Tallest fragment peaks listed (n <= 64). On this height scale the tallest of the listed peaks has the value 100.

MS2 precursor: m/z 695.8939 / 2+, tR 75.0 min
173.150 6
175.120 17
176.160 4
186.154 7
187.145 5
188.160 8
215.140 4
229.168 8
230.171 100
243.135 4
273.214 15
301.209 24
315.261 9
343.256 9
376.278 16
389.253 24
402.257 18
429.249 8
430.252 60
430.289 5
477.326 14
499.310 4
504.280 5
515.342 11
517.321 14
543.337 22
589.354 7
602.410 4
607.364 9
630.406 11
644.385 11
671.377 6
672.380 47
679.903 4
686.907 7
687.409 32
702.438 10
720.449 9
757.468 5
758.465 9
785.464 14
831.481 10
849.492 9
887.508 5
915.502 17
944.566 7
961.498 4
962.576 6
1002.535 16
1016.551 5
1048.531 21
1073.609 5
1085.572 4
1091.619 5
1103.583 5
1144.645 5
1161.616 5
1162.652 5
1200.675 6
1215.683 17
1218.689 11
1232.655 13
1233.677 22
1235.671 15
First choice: (+229.16)-ISSIQEDTIR
P(correct): 0.99
PTMs: a TMT 6/10/11-plex tag on the N-terminus; Theoretical neutral mass: 1389.7666 Da; Mass error: +4.7 ppm; Share of listed intensity explained: 32%; Bond coverage: 9 of 9; From protein: Protein translocase subunit SecA (secA, Q24MT3); Location: 763-772; Organism: Desulfitobacterium hafniense; Measured neutral mass: 1389.773 Da; Order not shown by the fragments: none
Fragment annotation: 230.17 is whole tag, 389.25 is y3+, 1048.53 is y9+, 175.12 is y1+, 1002.54 is b7+, 517.32 is b3+, 630.41 is b4+, 758.47 is b5+, 343.26 is b1+, 315.26 is a1+, 504.28 is y4+, 887.51 is b6+, 430.29 is b2+, 1103.58 is b8+, 499.31 is b3-H2O+, 961.50 is y8+, 1085.57 is b8-H2O+, 602.41 is a4+

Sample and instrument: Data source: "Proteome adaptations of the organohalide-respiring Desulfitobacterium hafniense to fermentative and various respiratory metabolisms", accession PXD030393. Sampled organism(s): Desulfitobacterium hafniense DCB-2. Recorded for this sample: strain: DCB-2; material: cells; extract: OFF-Gel peptide fraction; fraction: 02. Proteins were subjected to digestion with trypsin. The instrument in this experiment was Orbitrap Fusion Lumos; ions were fragmented by HCD.